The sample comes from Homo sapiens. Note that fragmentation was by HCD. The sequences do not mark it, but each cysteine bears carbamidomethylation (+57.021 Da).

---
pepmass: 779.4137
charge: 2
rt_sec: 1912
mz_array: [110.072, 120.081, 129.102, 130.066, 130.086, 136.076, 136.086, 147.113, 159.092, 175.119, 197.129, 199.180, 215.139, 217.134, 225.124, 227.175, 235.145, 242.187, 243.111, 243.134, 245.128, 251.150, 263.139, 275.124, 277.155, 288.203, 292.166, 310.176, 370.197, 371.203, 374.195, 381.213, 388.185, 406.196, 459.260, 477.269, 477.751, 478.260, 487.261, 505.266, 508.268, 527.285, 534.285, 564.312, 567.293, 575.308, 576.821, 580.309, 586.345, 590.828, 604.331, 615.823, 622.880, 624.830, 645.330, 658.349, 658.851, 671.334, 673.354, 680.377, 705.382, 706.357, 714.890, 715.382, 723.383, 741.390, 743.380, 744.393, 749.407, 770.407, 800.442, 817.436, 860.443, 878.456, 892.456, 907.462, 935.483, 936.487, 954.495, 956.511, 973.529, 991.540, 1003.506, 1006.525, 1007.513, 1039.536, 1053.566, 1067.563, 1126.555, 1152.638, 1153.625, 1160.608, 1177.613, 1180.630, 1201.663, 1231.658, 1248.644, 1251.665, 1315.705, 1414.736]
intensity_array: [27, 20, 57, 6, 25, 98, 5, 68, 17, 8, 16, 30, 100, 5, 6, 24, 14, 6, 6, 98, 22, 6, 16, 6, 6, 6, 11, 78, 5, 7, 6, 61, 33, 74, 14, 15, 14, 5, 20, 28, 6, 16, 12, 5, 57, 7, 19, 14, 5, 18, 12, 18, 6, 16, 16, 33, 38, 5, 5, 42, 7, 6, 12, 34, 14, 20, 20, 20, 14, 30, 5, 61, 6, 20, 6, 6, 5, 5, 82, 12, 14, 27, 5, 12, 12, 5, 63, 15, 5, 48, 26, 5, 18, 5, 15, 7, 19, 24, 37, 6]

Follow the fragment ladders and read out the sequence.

The precursor m/z of 779.4137 at charge 2+ translates to a neutral mass of 1556.813 Da.

For the y series, read from the C-terminus and start from water plus a proton (19.018):
y1 147.113: +128.095 = K
y2 310.176: +163.063 = Y
y3 381.213: +71.037 = A
y4 567.293: +186.080 = W
y5 680.377: +113.084 = L/I
y6 817.436: +137.059 = H
y7 954.495: +137.059 = H
y8 1053.566: +99.071 = V
y9 1152.638: +99.072 = V
y10 1315.705: +163.067 = Y
MH+ minus the last y ion: 242.12 = a gap that could be E + L/I, or N + Q

The b ions, taken from the N-terminus, build up from a proton (1.007):
b2 243.134: +242.127 = a gap that could be E + L/I, or K + N
b3 406.196: +163.062 = Y
b4 505.266: +99.070 = V
b5 604.331: +99.065 = V
b6 741.390: +137.059 = H
b7 878.456: +137.066 = H
b8 991.540: +113.084 = L/I
b9 1177.613: +186.073 = W
b10 1248.644: +71.031 = A
Step from the last b ion to MH+ less water: 291.17 = a gap that could be K + Y

Reading, N- to C-terminus: (242.127 Da)YVVHHLWAYK (unresolved stretches are given as masses). Mass does not tell L from I, so L stands for either.

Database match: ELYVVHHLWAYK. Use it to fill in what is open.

242.127 = EL (calculated 242.127)
Total: 1556.814 Da calculated, 1556.813 Da from the precursor.

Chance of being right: 0.99
Fragment matches: 110.072 immonium H; 129.102 y1-H2O; 130.086 y1-NH3; 136.076 immonium Y; 147.113 y1; 159.092 immonium W; 215.139 a2; 225.124 b2-H2O; 235.145 int YV-CO; 243.134 b2; 251.150 int HL; 263.139 int YV; 275.124 int HH; 277.155 int LY; 292.166 y2-H2O; 310.176 y2; 371.203 b6²⁺; 374.195 int VHH; 381.213 y3; 388.185 b3-H2O; 406.196 b3; 477.269 a4; 477.751 y7²⁺; 487.261 b4-H2O; 505.266 b4; 508.268 int HLWA; 527.285 y8²⁺; 567.293 y4; 576.821 y9²⁺; 580.309 b9-H2O²⁺; 604.331 b5; 615.823 b10-H2O²⁺; 624.830 b10²⁺; 658.349 y10²⁺; 658.851 y10²⁺ isotope; 680.377 y5; 706.357 b11²⁺; 714.890 y11²⁺; 723.383 b6-H2O; 741.390 b6; 770.407 precursor-H2O²⁺; 817.436 y6; 860.443 b7-H2O; 878.456 b7; 954.495 y7; 973.529 b8-H2O; 991.540 b8; 1053.566 y8; 1152.638 y9; 1177.613 b9; 1248.644 b10; 1315.705 y10